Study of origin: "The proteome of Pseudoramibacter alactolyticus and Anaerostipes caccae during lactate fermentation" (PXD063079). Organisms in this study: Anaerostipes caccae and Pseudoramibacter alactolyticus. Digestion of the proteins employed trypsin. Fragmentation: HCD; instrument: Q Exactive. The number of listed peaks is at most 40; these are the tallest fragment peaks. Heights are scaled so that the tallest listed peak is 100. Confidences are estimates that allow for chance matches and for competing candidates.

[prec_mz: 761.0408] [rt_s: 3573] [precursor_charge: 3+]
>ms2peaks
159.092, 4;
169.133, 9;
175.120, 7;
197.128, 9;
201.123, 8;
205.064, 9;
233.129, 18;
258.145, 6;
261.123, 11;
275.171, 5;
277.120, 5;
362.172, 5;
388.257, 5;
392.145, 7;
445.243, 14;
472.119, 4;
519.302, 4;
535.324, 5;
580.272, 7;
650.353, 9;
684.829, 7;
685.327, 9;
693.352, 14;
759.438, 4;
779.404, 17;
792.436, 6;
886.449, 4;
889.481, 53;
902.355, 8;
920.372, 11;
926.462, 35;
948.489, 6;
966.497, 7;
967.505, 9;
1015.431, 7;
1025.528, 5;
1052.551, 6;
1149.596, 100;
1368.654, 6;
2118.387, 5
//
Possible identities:
1) GM(ox)VDLDDGTLVPYPVIFEER (0.90)
Mods: oxidation on M2; Formula: C102H157N23O34S; Error: +1.0 ppm; Cleavages seen: 9 of 19; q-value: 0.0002; From protein: Glycerol-3-phosphate dehydrogenase (ANACAC_02734, B0MGL6); Measured neutral mass: 2280.101 Da; Residues whose order the peaks leave open: G1-M2, V3-T9, L10-V11, F17-E19
Fragment assignments:
| m/z | ion |
|---|---|
| 1149.596 | y9 |
| 889.481 | y7 |
| 233.129 | internal PY-CO |
| 445.243 | y7++ |
| 693.352 | y5 |
| 261.123 | internal PY |
| 920.372 | b9 |
| 205.064 | b2 |
| 169.133 | internal VP-CO |
| 197.128 | internal VP |
| 902.355 | b9-H2O |
| 580.272 | y4 |
| 1015.431 | b10-H2O |
| 175.120 | y1 |
| 792.436 | y6 |
| 1052.551 | y8 |
| 277.120 | internal FE |